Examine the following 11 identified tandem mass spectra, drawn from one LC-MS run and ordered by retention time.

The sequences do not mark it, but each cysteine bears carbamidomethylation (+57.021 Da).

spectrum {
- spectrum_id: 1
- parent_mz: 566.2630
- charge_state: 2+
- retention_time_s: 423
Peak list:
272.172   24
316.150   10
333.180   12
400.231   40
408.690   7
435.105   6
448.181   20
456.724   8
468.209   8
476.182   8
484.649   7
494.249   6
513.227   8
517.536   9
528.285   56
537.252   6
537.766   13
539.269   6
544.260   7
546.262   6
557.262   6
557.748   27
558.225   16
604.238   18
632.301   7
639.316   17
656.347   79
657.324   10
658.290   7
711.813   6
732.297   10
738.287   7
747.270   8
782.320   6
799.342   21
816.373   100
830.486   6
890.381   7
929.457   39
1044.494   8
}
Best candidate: SDICQQQPR
Assignment confidence: very strong, 99%
Bond coverage: 7 of 8; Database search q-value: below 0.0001; Protein match: Squalene/phytoene synthase (Amuc_1464, B2UL13)
Matched peaks: {"272.172": "y2", "316.150": "b3", "400.231": "y3", "408.690": "y6²⁺", "456.724": "y7-NH3²⁺", "476.182": "b4", "528.285": "y4", "557.262": "p-H2O²⁺", "557.748": "p-NH3²⁺", "604.238": "b5", "639.316": "y5-NH3", "656.347": "y5", "732.297": "b6", "799.342": "y6-NH3", "816.373": "y6", "929.457": "y7", "1044.494": "y8"}

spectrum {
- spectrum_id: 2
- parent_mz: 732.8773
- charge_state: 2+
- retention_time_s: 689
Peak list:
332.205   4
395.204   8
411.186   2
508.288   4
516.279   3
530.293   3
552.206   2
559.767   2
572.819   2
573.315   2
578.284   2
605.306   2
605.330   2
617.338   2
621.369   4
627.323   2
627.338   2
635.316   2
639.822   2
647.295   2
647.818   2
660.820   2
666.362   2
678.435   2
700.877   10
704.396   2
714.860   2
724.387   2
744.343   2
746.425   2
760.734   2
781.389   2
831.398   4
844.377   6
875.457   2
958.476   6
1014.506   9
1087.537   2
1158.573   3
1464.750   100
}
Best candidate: AVSHIITYGTM(+15.99)GAK
Assignment confidence: strong, 90%
Bond coverage: 4 of 13; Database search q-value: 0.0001; Protein match: DNA polymerase III subunit alpha (Amuc_0374, B2UNA1)
Matched peaks: {"395.204": "b4", "508.288": "b5", "516.279": "y6-CH4SO", "621.369": "b6", "647.818": "y12²⁺", "700.877": "p-CH4SO²⁺", "704.396": "b7-H2O", "844.377": "y8", "1464.750": "p"}

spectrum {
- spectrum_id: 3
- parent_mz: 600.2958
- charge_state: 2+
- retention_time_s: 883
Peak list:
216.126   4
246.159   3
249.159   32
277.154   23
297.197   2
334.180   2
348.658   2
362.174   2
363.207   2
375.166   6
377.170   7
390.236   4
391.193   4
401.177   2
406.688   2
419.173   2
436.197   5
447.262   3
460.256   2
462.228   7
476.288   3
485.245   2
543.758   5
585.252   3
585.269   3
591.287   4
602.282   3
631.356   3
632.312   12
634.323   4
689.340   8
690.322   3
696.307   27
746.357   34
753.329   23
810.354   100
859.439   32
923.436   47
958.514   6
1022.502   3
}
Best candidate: LYLGGPYNM(+15.99)R
Assignment confidence: very strong, 99%
Bond coverage: 6 of 9; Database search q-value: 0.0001; Protein match: Outer membrane protein assembly factor BamA (Amuc_1053, B2UQZ4)
Matched peaks: {"249.159": "a2", "277.154": "b2", "348.658": "y5²⁺", "375.166": "internal PYN", "377.170": "y6²⁺", "390.236": "b3", "419.173": "y3-NH3", "436.197": "y3", "447.262": "b4", "462.228": "y8²⁺", "543.758": "y9²⁺", "591.287": "p-H2O²⁺", "632.312": "y5-CH4SO", "696.307": "y5", "746.357": "y7-CH4SO", "753.329": "y6", "810.354": "y7", "859.439": "y8-CH4SO", "923.436": "y8", "1022.502": "y9-CH4SO"}

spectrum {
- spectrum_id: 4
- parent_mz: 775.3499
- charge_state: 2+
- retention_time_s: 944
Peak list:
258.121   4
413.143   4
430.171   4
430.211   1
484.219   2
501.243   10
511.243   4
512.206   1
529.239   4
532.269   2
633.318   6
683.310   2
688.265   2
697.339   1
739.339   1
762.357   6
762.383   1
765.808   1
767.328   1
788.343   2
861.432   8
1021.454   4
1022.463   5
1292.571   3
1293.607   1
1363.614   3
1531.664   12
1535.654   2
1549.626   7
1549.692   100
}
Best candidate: WAGDVCVETDEIR
Assignment confidence: very strong, 99%
Bond coverage: 8 of 12; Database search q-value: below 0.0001; Protein match: YkgJ family cysteine cluster protein (Amuc_1893, B2UN96)
Matched peaks: {"258.121": "b2", "430.171": "b4", "501.243": "a5", "511.243": "y8²⁺", "529.239": "b5", "532.269": "y4", "633.318": "y5", "762.357": "y6", "788.343": "b7", "861.432": "y7", "1021.454": "y8", "1022.463": "y8 13C", "1292.571": "y11", "1363.614": "y12", "1549.692": "p"}

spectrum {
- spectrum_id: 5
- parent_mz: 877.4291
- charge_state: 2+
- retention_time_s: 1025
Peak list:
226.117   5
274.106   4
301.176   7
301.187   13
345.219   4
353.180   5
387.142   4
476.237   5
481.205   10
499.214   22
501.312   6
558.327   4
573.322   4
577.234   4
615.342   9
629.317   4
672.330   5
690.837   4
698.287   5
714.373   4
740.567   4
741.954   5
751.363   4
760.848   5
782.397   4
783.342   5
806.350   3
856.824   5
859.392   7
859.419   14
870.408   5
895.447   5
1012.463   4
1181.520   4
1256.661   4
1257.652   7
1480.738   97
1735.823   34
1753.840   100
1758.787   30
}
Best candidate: DGTPQPWLEDGGSIPGK
Assignment confidence: strong, 90%
Bond coverage: 7 of 16; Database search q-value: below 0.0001; Protein match: Prepilin-type N-terminal cleavage/methylation domain-containing protein (Amuc_1524, B2ULF8)
Matched peaks: {"274.106": "b3", "301.187": "y3", "481.205": "b5-H2O", "499.214": "b5", "501.312": "y5", "558.327": "y6", "615.342": "y7", "782.397": "y15-H2O²⁺", "859.419": "y9", "895.447": "b8", "1480.738": "y14", "1753.840": "p"}

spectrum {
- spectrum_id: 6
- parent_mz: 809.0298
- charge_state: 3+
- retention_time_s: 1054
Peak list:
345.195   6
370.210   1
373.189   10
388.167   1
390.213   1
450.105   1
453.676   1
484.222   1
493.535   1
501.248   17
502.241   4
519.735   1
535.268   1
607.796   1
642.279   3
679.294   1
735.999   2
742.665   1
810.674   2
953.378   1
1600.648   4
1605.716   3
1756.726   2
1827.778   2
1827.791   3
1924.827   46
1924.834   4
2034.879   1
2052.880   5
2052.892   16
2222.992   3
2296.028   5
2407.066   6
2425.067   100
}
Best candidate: MAGLQPAGVCCEIMKEDGTMAR
Assignment confidence: strong, 90%
Bond coverage: 8 of 21; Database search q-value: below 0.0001; Protein match: Riboflavin biosynthesis protein RibBA (ribBA, B2UNE8)
Matched peaks: {"345.195": "a4", "370.210": "internal AGLQ", "373.189": "b4", "484.222": "b5-NH3", "501.248": "b5", "519.735": "y9²⁺", "535.268": "y5", "1600.648": "y13", "1756.726": "y15", "1827.791": "y16", "1924.834": "y17", "2034.879": "y18-H2O", "2052.892": "y18", "2222.992": "y20", "2425.067": "p"}

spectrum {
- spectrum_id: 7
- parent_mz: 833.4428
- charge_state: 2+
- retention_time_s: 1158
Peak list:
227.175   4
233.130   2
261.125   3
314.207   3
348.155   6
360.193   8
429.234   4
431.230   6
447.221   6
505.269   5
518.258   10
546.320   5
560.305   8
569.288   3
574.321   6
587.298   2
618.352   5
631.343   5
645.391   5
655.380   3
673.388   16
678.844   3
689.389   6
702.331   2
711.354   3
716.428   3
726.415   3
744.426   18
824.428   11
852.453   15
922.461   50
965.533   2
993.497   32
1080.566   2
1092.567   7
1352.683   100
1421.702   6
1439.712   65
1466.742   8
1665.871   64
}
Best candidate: LLSPYVAPYDATSIR
Assignment confidence: strong, 90%
Bond coverage: 5 of 14; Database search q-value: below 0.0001; Protein match: Glutamyl-tRNA(Gln) amidotransferase subunit A (gatA, B2UMP4)
Matched peaks: {"227.175": "b2", "233.130": "internal PY-CO", "261.125": "internal PY", "314.207": "b3", "348.155": "internal SPY", "360.193": "internal PYV", "431.230": "internal PYVA", "447.221": "internal SPYV", "574.321": "b5", "645.391": "a6", "655.380": "b6-H2O", "673.388": "b6", "711.354": "y13-H2O²⁺", "716.428": "a7", "726.415": "b7-H2O", "744.426": "b7", "922.461": "y8", "993.497": "y9", "1092.567": "y10", "1352.683": "y12", "1421.702": "y13-H2O", "1439.712": "y13", "1665.871": "p"}
Looks chimeric with: VTIDGTDIYALSATAR (2+, m/z 833.93): b4 429.234, y5 505.269, b6 587.298, y6 618.352, y7 689.389, b7 702.331, y8 852.453, y9 965.533, y10 1080.566, y14 1466.742

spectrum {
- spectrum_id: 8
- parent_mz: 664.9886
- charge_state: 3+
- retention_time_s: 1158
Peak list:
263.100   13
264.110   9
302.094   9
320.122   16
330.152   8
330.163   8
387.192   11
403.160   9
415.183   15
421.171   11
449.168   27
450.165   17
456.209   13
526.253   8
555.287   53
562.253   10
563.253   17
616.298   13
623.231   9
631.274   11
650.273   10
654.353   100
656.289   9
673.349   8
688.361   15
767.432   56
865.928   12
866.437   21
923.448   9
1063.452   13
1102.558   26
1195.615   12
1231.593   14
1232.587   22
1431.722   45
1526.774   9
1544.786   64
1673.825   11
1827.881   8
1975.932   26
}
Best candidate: FDGEISIEGDYLVVDGHK
Assignment confidence: strong, 90%
Competing matches: FDGEISIDGEYLVVDGHK (very weak, 5%)
Different peptides fit this precursor.
Bond coverage: 12 of 17; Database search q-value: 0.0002; Protein match: Glyceraldehyde-3-phosphate dehydrogenase (Amuc_1417, B2UKW7)
Matched peaks for the first candidate: {"263.100": "b2", "302.094": "internal DGE", "320.122": "b3", "330.163": "internal EIS", "415.183": "internal DGEI", "421.171": "a4", "449.168": "b4", "456.209": "y4", "555.287": "y5", "562.253": "b5", "616.298": "y11²⁺", "631.274": "b6-H2O", "654.353": "y6", "767.432": "y7", "865.928": "y16²⁺", "866.437": "y16²⁺ 13C", "923.448": "y17²⁺", "1063.452": "b10", "1102.558": "y10", "1231.593": "y11", "1431.722": "y13", "1526.774": "y14-H2O", "1544.786": "y14", "1673.825": "y15", "1827.881": "y17-H2O"}

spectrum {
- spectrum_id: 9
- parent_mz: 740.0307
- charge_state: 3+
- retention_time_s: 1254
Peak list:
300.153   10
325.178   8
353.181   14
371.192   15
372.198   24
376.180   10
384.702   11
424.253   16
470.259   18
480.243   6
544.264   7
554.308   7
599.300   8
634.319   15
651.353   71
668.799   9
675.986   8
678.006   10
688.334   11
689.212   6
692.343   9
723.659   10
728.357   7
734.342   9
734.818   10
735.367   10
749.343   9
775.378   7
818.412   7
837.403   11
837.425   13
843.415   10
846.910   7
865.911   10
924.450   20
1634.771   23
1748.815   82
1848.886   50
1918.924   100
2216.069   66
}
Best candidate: EGIAVNSTAFLDYADPEHIR
Assignment confidence: strong, 90%
Bond coverage: 9 of 19; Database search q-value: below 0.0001; Protein match: P-type Ca(2+) transporter (Amuc_0218, B2UMB2)
Matched peaks: {"300.153": "b3", "353.181": "b4-H2O", "371.192": "b4", "470.259": "b5", "554.308": "y4", "634.319": "y5-NH3", "651.353": "y5", "678.006": "y18³⁺", "688.334": "y11²⁺", "734.342": "p-NH3³⁺", "749.343": "y6-NH3", "837.425": "y7", "843.415": "b9", "865.911": "y15-H2O²⁺", "924.450": "y16²⁺", "1634.771": "y14", "1748.815": "y15", "1918.924": "y17"}

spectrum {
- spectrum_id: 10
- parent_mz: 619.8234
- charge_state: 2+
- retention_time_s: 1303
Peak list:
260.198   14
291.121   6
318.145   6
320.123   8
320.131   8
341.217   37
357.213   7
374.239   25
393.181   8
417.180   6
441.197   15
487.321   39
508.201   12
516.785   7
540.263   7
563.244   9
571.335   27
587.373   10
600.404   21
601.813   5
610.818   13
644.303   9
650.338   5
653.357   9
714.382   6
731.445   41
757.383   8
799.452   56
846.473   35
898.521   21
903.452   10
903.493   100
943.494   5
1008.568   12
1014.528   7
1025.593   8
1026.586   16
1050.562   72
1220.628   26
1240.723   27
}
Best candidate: STFGDMLINIK
Assignment confidence: very strong, 99%
Bond coverage: 8 of 10; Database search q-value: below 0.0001; Protein match: Type I restriction enzyme endonuclease subunit (Amuc_1913, B2UNL0)
Matched peaks: {"260.198": "y2", "318.145": "b3-H2O", "320.123": "internal FGD", "357.213": "y3-NH3", "374.239": "y3", "393.181": "b4", "417.180": "internal GDML", "487.321": "y4", "508.201": "b5", "516.785": "y9-H2O²⁺", "600.404": "y5", "610.818": "p-H2O²⁺", "731.445": "y6", "846.473": "y7", "903.493": "y8", "1050.562": "y9"}
Looks chimeric with: VLQVPDIDVLK (2+, m/z 619.87): b3 341.217, y5 587.373, y7 799.452, y8 898.521, y9 1026.586

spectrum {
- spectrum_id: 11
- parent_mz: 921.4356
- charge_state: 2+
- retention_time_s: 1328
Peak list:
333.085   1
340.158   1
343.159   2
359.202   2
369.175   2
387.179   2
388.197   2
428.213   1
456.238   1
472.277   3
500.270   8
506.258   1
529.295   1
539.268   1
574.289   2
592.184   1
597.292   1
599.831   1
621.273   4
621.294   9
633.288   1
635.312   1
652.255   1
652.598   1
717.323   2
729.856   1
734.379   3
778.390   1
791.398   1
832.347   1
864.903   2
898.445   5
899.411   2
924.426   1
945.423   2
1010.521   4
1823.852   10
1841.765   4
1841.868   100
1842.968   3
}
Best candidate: IGTDLGCDIYLFDSPR
Assignment confidence: very strong, 99%
Bond coverage: 8 of 15; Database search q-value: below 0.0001; Protein match: Phosphoglucomutase/phosphomannomutase alpha/beta/alpha domain I (Amuc_0155, B2ULV5)
Matched peaks: {"359.202": "y3", "369.175": "b4-H2O", "472.277": "a5", "500.270": "b5", "621.294": "y5", "717.323": "b7", "734.379": "y6", "832.347": "b8", "864.903": "y15²⁺", "945.423": "b9", "1010.521": "y8", "1841.868": "p"}

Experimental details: The sample is from Akkermansia muciniphila ATCC BAA-835. Cell pellets lysed in 8 M urea, reduced, FASP alkylation and trypsin digestion, C18 ZipTip desalting; nanoElute C18 (25 cm Aurora) separation on a timsTOF Pro in positive DDA-PASEF mode; spectral counting (NSAF) quantification. The sample: strain: ATCC BAA-835; treatment: monoculture; medium: BHI base medium; material: cell pellet; time: 24 h. Proteins were subjected to digestion with trypsin. MS used: timsTOF Pro.